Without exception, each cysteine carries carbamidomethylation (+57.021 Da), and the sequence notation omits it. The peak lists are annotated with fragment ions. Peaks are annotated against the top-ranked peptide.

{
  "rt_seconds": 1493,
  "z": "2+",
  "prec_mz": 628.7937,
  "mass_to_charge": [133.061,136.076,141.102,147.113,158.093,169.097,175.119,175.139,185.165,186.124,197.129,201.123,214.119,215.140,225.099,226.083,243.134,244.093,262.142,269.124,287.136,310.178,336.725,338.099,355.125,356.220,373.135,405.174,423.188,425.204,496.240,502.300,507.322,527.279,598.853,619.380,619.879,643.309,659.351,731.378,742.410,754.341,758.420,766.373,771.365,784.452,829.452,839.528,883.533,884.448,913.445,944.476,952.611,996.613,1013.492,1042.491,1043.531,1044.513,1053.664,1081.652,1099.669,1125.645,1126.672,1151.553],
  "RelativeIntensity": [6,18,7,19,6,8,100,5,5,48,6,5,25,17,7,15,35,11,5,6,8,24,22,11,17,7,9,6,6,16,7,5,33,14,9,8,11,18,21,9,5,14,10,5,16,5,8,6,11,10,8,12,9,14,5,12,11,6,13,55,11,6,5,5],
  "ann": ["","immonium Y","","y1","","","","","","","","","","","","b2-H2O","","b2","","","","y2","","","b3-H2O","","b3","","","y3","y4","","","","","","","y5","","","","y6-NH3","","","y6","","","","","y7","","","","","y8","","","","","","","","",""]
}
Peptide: ENEIQFADYK
ID confidence: 0.99
Close rivals: none found
Formula: C56H81N13O20
Theoretical neutral mass: 1255.5721 Da
Precursor mass error: +0.6 ppm
Matched intensity: 23%
Bond coverage: 8 of 9
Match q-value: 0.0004
Neutral mass: 1255.573 Da
Probable second peptide in the scan: VNVDAVGGEALGR/2 at m/z 628.84, with y1 175.119, b2 214.119, y7 659.351, y8 758.420, y9 829.452, y10 944.476

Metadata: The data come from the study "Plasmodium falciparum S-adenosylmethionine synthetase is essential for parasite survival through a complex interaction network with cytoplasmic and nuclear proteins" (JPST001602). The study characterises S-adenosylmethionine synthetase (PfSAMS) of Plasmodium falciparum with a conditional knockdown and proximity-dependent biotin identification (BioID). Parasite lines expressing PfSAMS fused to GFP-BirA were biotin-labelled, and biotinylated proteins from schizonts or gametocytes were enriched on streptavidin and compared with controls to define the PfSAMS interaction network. Sample conditions: organism: Plasmodium falciparum; strain: NF54; extract: streptavidin pull-down of biotinylated proteins; method: nanoLC-MS/MS Orbitrap Exploris 480 DDA positive mode. Enzyme: trypsin. Acquired with HCD fragmentation.